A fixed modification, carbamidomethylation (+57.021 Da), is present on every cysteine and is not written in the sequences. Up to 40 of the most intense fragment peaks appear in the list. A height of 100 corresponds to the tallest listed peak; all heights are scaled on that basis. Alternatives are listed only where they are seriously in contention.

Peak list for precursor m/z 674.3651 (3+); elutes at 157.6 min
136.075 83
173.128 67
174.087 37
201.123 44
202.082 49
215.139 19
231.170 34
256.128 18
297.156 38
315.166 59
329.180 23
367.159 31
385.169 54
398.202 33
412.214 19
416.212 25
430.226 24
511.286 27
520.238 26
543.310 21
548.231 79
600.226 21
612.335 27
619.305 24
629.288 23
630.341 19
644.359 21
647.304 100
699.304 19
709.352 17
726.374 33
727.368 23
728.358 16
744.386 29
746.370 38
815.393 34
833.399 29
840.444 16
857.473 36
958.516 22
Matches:
1) NSITLTNLTPGTEYVVSIV, probability 90%
Modified residues: none | Elemental formula: C90H149N21O31 | Theoretical neutral mass: 2020.0728 Da | Error: +0.3 ppm | Explained intensity: 75% | Backbone bonds with an ion: 8 of 18 | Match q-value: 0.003 | Neutral mass: 2020.073 Da | Termini: one end was not made by the enzyme
Assignments: Y immonium 136.075 | int(SI-CO) 173.128 | a(2) 174.087 | int(SI) 201.123 | b(2) 202.082 | int(IT) 215.139 | y(2) 231.170 | int(TPG) 256.128 | b(3)-H2O 297.156 | b(3) 315.166 | int(LTN) 329.180 | int(PGTE) 385.169 | b(4)-H2O 398.202 | b(4) 416.212 | int(TLTN) 430.226 | b(5)-H2O 511.286 | int(PGTEY) 548.231 | b(6)-H2O 612.335 | b(6) 630.341 | int(PGTEYV) 647.304 | b(7)-H2O 726.374 | b(7)-NH3 727.368 | b(7) 744.386 | b(8)-NH3 840.444 | b(8) 857.473 | b(9) 958.516

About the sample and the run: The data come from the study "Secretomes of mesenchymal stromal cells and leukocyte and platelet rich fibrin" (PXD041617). The sample derives from Homo sapiens. Sample conditions: material: L-PRF conditioned medium; extract: conditioned medium, 3 kDa ultrafiltration. The digest was prepared with trypsin. The measurements used LTQ Orbitrap Elite as the mass spectrometer and HCD for fragmentation.